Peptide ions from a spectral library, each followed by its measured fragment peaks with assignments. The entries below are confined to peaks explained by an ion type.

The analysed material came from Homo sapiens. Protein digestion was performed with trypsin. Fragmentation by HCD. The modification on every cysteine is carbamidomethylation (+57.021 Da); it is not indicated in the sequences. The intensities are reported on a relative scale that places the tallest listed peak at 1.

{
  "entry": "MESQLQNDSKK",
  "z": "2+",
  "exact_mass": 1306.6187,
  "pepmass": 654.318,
  "mass": [101.072, 102.056, 104.053, 129.102, 130.086, 147.113, 233.096, 261.090, 348.124, 362.240, 476.185, 524.277, 580.293, 588.801, 589.277, 702.350, 719.368, 832.454, 960.519, 1030.535, 1047.547, 1176.591],
  "intensity": [0.18, 0.19, 0.56, 0.76, 0.23, 0.49, 1.00, 0.89, 0.19, 0.31, 0.14, 0.45, 0.12, 0.15, 0.17, 0.21, 0.73, 0.86, 0.16, 0.14, 0.87, 0.15],
  "annotation": ["imm(Q)", "imm(E)", "imm(M)", "y1-H2O", "y1-NH3", "y1", "a2", "b2", "b3", "y3", "b4", "y9++", "y10-NH3++", "y10++", "b5", "y6-NH3", "y6", "y7", "y8", "y9-NH3", "y9", "y10"]
}
Estimated confidence: very strong

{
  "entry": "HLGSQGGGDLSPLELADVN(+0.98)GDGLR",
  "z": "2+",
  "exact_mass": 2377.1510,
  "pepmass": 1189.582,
  "mass": [110.072, 175.119, 223.155, 251.150, 345.225, 517.273, 523.262, 632.297, 731.369, 809.354, 846.392, 917.431, 922.442, 991.461, 1009.476, 1030.519, 1064.504, 1121.058, 1180.583, 1348.636, 1369.694, 1456.738, 1461.723, 1569.797, 1647.802, 1861.898, 2033.964, 2128.015],
  "intensity": [0.13, 0.15, 0.19, 0.43, 1.00, 0.84, 0.15, 0.19, 0.91, 0.53, 0.14, 0.17, 0.21, 0.07, 0.32, 0.13, 0.34, 0.21, 0.72, 0.14, 0.34, 0.13, 0.13, 0.31, 0.40, 0.21, 0.27, 0.18],
  "annotation": ["imm(H)", "y1", "a2", "b2", "y3", "y5", "b5", "y6", "y7", "b9", "y8", "y9", "b10", "b11-H2O", "b11", "y10", "y22++", "y23++", "precursor-H2O++", "b14", "y13", "y14", "b15", "y15", "b17", "b19", "b21", "y22"]
}
Estimated confidence: very strong